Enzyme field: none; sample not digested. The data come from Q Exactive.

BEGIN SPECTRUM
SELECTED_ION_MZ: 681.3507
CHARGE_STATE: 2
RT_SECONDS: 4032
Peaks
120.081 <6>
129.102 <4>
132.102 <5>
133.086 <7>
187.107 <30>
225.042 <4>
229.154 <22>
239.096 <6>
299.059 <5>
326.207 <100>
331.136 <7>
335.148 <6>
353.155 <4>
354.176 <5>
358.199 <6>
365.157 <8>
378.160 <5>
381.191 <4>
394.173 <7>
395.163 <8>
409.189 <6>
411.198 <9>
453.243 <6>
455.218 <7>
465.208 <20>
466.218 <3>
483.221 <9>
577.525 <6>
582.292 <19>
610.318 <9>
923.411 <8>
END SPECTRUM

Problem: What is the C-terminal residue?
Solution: L/I = leucine or isoleucine.

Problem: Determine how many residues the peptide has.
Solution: The peptide has 13 residues.

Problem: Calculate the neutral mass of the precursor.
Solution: Evaluating 2 × (m/z − 1.00728) gives 1360.687 Da.

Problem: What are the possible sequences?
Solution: EPNAAVPDEIPPL
Probability correct: 0.99
Also possible: n/a

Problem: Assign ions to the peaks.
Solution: {"y1": 132.102, "y2": 229.154, "y3": 326.207, "internal PNAA": 354.176, "b4-H2O": 394.173, "b4-NH3": 395.163, "internal PNAAV": 453.243, "b5-H2O": 465.208, "b5": 483.221, "b6": 582.292, "b9": 923.411}

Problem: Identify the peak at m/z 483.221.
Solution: m/z 483.221 is b5: the first 5 residues (EPNAA), charge 1+.

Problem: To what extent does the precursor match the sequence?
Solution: Using the theoretical m/z of 681.3510, one obtains an error of -0.4 ppm.

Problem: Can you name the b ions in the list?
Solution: b5, b6 and b9.